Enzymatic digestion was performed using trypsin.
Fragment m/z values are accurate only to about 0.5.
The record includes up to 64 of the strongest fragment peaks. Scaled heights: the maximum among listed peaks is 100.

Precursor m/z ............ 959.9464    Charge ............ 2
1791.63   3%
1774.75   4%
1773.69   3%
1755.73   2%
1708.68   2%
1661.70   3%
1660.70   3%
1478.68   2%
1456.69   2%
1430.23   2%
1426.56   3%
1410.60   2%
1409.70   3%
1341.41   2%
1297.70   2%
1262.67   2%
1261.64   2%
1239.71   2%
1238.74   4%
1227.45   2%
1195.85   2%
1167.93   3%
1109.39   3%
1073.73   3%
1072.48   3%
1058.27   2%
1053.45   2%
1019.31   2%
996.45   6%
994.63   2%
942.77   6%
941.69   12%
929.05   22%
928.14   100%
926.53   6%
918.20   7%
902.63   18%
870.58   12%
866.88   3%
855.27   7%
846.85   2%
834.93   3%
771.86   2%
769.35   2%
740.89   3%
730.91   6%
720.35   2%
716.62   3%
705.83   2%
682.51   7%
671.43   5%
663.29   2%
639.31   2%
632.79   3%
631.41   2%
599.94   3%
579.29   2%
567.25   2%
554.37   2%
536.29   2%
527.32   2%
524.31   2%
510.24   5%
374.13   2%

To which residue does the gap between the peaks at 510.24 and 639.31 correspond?
The separation is 129.07, consistent with glutamate (E) at residue mass 129.04.

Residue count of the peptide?
Length: 16 residues.

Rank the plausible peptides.
DAEM[Oxidation]DRIFANTESYLK (99%)

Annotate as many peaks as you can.
510.24 -> y4 | 639.31 -> y5 | 671.43 -> y11²⁺ | 866.88 -> y14²⁺ | 902.63 -> y15²⁺ | 1072.48 -> y9 | 1409.70 -> b12 | 1410.60 -> b12 isotope | 1456.69 -> y12